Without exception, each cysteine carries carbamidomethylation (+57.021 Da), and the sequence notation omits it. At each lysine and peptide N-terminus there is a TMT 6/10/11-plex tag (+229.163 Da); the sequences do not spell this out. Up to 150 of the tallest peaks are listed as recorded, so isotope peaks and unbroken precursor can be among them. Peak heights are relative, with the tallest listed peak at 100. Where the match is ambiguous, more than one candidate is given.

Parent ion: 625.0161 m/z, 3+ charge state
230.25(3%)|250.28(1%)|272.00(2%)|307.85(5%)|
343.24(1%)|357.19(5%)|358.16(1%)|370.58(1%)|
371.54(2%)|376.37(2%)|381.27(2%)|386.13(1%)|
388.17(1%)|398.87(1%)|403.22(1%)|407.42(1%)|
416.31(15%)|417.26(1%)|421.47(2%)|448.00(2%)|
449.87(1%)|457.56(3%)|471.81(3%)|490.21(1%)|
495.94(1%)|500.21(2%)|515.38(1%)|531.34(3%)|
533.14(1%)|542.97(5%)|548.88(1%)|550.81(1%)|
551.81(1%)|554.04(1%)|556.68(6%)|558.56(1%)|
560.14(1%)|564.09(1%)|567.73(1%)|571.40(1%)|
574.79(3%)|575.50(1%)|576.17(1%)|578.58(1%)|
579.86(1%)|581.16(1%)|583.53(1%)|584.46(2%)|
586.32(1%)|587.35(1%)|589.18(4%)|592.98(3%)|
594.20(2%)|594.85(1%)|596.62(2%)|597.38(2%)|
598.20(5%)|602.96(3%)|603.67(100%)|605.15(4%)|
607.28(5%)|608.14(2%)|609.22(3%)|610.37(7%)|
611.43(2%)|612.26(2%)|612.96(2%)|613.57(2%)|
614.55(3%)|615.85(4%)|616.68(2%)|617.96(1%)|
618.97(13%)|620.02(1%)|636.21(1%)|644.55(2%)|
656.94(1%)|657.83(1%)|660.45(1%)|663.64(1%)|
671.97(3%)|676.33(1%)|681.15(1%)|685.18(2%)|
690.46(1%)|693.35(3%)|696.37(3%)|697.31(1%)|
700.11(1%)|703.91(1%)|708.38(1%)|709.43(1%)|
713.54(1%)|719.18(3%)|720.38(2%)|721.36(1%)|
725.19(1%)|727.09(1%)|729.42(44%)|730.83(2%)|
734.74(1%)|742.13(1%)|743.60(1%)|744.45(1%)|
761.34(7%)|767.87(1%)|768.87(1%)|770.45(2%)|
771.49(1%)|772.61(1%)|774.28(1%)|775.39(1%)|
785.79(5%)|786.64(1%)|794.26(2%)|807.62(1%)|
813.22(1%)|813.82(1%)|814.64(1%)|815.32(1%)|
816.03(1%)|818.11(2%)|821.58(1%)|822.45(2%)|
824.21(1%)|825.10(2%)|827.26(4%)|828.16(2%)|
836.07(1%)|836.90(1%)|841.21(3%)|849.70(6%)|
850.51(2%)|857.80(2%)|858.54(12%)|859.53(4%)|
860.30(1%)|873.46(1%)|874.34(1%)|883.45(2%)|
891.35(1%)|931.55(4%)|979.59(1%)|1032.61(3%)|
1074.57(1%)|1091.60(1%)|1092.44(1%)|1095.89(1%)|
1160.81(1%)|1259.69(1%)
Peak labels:
416.31,y3
531.34,y4
761.34,y6
931.55,y8
1032.61,y9
614.55,b3
307.85,b3(2+)
471.81,b6(2+)
671.97,b10(2+)
729.42,b11(2+)
618.97,precursor-H2O(3+)
417.26,y3 isotope
Suggested sequence: LRDQVTGLTEDLQR, confident, 98%
Calculated mass: 1872.0268 Da
Mass error: -0.2 ppm
Matched intensity: 23%
Bond coverage: 6 of 13
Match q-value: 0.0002
Protein match: Uncharacterized protein (PAPYR_5296, A0ABQ8UHS0)
Observed mass: 1872.026 Da

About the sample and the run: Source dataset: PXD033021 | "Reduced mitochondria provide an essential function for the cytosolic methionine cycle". The sample derives from Paratrimastix pyriformis. The study maps the subcellular proteome of the free-living anaerobic flagellate Paratrimastix pyriformis, which has reduced mitochondria, using LOPIT. Differential centrifugation fractions were TMT-labelled, pooled into one multiplex and split into high-pH reversed-phase fractions, to assign proteins to organelles including those of one-carbon folate metabolism. Experimental condition: material: cells; tmt channels: differential centrifugation subcellular fractions (LOPIT). The protein sample was treated with trypsin for digestion. Which instrument and fragmentation? Orbitrap Fusion and CID. The fragment scans are low resolution (about ±0.5 m/z).